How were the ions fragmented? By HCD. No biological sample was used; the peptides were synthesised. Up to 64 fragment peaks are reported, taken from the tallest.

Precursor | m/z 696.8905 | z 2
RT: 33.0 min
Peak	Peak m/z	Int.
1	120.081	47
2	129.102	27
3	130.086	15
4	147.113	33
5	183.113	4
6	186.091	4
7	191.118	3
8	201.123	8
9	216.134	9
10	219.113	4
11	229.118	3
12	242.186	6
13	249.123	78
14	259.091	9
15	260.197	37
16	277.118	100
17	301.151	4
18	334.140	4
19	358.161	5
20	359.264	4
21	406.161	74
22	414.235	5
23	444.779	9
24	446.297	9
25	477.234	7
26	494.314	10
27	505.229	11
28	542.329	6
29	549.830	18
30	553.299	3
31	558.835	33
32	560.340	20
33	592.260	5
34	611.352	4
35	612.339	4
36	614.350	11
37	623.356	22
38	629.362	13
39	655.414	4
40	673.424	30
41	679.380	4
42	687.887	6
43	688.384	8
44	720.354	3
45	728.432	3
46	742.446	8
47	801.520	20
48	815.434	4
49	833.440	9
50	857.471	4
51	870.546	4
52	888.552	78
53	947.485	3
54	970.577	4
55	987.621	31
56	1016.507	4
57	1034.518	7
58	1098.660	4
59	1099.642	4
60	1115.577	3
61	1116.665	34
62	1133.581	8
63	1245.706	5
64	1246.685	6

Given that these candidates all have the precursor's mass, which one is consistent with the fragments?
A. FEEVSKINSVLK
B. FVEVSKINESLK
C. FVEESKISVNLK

Option A, FEEVSKINSVLK. Matched b and y fragment ions: 24 for A, 6 for B and 15 for C.

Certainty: 0.99
Peak labels: b2 = 277.118 | a2 = 249.123 | y8 = 888.552 | b3 = 406.161 | immonium F = 120.081 | y2 = 260.197 | y10 = 1116.665 | y1 = 147.113 | y10 2+ = 558.835 | y9 = 987.621 | y6 = 673.424 | y1-H2O = 129.102 | y11 2+ = 623.356 | y7 = 801.520 | y5 = 560.340 | y10-H2O 2+ = 549.830 | y1-NH3 = 130.086 | b4 = 505.229 | y11-H2O 2+ = 614.350 | y9 2+ = 494.314 | int EE = 259.091 | int SK = 216.134 | y4 = 446.297 | y8 2+ = 444.779 | b7 = 833.440 | int EV-CO = 201.123 | prec-H2O 2+ isotope = 688.384 | b10 = 1133.581 | a4 = 477.234 | b9 = 1034.518 | prec-H2O 2+ = 687.887 | y5-H2O = 542.329 | y2-H2O = 242.186 | int INSV = 414.235 | b5 = 592.260 | int EEV = 358.161 | y11 = 1245.706 | b7-H2O = 815.434 | y8-H2O = 870.546 | y10-H2O = 1098.660 | y10-NH3 = 1099.642 | int NSV = 301.151 | b9-H2O = 1016.507 | y3 = 359.264 | y6-H2O = 655.414 | int EV = 229.118 | b10-H2O = 1115.577 | b8 = 947.485 | b6 = 720.354